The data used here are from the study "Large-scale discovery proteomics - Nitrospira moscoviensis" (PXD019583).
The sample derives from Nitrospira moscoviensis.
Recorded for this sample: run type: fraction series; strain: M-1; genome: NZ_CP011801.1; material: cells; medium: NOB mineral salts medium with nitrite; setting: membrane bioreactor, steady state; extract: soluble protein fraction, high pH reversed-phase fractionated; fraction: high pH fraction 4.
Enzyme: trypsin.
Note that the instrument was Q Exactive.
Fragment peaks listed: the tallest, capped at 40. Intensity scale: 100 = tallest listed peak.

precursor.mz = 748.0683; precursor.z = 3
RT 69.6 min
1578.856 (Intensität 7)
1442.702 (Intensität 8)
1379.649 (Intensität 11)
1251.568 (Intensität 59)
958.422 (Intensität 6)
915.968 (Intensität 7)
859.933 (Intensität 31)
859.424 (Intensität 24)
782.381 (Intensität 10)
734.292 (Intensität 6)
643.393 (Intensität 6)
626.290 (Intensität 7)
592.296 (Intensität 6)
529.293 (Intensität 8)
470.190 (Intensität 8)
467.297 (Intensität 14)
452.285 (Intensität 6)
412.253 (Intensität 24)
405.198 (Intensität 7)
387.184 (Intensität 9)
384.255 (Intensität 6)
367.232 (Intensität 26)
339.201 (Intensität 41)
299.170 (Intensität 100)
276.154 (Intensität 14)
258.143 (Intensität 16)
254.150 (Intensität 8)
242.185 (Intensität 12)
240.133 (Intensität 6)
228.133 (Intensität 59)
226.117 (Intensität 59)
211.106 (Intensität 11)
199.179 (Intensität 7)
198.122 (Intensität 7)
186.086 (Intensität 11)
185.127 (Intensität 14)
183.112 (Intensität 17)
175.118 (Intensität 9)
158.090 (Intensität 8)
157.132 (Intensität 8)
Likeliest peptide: INAIIPQLKPEQDYTIEEK
Confidence: near certain
Modified residues: none
Error: -2.8 ppm
Intensity explained: 82%
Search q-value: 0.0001
From protein: Protein translocase subunit SecA (secA, A0A0K2G7Q5)
Protein's organism: Nitrospira moscoviensis
Neutral mass: 2241.183 Da
Residues the ladder does not order: I1-N2, P6-L8, P10-D13, Y14-I16, E18-K19
Explained peaks: AI-CO internal = 157.132 | NA-CO internal = 158.090 | AI internal = 185.127 | NA internal = 186.086 | PQ-CO internal = 198.122 | b2-NH3 = 211.106 | PQ internal = 226.117 | b2 = 228.133 | LK internal = 242.185 | y2-H2O = 258.143 | y2 = 276.154 | b3 = 299.170 | IPQ internal = 339.201 | y3-H2O = 387.184 | y3 = 405.198 | b4 = 412.253 | IIPQ internal = 452.285 | PQLK internal = 467.297 | y10²⁺ = 626.290 | PEQDYT internal = 734.292 | y6 = 782.381 | y14²⁺ = 859.424 | y14²⁺+i = 859.933 | y15²⁺ = 915.968 | y10 = 1251.568 | y11 = 1379.649